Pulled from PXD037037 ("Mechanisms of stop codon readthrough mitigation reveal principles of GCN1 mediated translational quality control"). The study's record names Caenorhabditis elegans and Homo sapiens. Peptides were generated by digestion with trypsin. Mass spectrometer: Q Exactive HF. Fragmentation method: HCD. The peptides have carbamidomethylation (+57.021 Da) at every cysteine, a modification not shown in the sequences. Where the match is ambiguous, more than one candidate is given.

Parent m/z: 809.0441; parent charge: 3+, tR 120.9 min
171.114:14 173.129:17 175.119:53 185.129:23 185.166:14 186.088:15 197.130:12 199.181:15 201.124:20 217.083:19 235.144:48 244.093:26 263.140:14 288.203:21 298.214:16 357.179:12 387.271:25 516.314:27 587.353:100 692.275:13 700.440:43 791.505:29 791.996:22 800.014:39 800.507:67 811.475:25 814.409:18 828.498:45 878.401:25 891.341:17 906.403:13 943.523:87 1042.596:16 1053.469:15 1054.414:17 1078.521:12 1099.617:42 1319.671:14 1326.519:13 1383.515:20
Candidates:
1. YVDCHTDYSGQGVDQLAEVIR: confident, 99%
Mods: only the fixed ones | Formula: C103H157N29O37S | Calculated monoisotopic mass: 2424.1016 Da | Explained intensity: 67% | Backbone bonds with an ion: 13 of 20 | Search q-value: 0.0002 | Residues whose order the peaks leave open: Y1-V2, D3-D7, S9-Q11
Matched peaks: 175.12 [y1] | 288.20 [y2] | 387.27 [y3] | 516.31 [y4] | 587.35 [y5] | 700.44 [y6] | 828.50 [y7] | 943.52 [y8] | 1042.60 [y9] | 1099.62 [y10] | 263.14 [b2] | 891.34 [b7] | 1054.41 [b8] | 1326.52 [b11] | 1383.52 [b12] | 692.28 [b12++] | 811.48 [y7-NH3] | 235.14 [a2] | 185.13 [internal-LA] | 186.09 [internal-GQ] | 217.08 [internal-TD] | 244.09 [internal-DQ] | 357.18 [internal-DQL]